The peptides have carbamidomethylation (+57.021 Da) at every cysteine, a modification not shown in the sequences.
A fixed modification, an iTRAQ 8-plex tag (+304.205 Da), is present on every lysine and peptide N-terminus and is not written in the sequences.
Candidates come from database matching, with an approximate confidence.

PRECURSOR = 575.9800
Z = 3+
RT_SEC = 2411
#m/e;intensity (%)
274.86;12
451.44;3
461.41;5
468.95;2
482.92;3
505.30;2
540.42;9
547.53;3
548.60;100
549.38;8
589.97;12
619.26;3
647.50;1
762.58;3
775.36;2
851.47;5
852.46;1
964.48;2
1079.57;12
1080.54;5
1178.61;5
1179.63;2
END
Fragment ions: y2^2+ = 274.86; y1 = 451.44; b2 = 461.41; b6^2+ = 482.92; b7^2+ = 540.42; y2 = 548.60; b8^2+ = 589.97; y3 = 647.50; y4 = 762.58; b5 = 851.47; b5 isotope = 852.46; b6 = 964.48; b7 = 1079.57; b7 isotope = 1080.54; b8 = 1178.61; b8 isotope = 1179.63
Assignment: GVDCDIDVPK (firm)
Modifications: only the fixed ones; Molecular formula: C60[13C]14H124N18[15N]2O24S; Calculated mass: 1724.9228 Da; Mass error: -2.7 ppm; Cleavages seen: 6 of 9; Order not shown by the fragments: G1-V2, D3-D5

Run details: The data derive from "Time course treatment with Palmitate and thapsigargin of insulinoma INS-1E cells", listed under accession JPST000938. Source species: Rattus rattus. Peptides were generated by digestion with trypsin. Fragmentation was carried out by CID, with LTQ Orbitrap Velos as the instrument. Fragment m/z values are accurate only to about 0.5.